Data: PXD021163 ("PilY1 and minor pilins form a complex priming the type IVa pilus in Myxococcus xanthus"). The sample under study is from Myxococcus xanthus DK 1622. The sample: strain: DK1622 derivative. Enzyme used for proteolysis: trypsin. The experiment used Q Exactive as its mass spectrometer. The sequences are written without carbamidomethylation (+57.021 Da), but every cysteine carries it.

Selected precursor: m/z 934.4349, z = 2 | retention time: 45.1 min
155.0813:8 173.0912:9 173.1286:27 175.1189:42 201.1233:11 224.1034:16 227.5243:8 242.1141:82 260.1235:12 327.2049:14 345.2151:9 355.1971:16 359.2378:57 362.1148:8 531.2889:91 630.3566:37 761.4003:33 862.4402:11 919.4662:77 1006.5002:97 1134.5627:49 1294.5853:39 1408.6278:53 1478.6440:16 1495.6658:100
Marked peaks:
175.1189	y1
359.2378	y3
531.2889	y5
630.3566	y6
761.4003	y7
862.4402	y8
919.4662	y9
1006.5002	y10
1134.5627	y11
1294.5853	y12
1408.6278	y13
1495.6658	y14
173.0912	b2
260.1235	b3
1478.6440	y14-NH3
155.0813	b2-H2O
242.1141	b3-H2O
355.1971	b4-H2O
173.1286	internal SI-CO
201.1233	internal SI
362.1148	internal SNC
Best match: ATSISNCQSGTMVGDALR
Estimated confidence: almost certain
Mods: only the fixed ones
Elemental formula: C73H126N24O29S2
Monoisotopic mass: 1866.8564 Da
Precursor mass error: -0.6 ppm
Protein match: Lipoprotein (MXAN_1477, Q1DC89)
Protein's organism: Myxococcus xanthus
Neutral mass: 1866.855 Da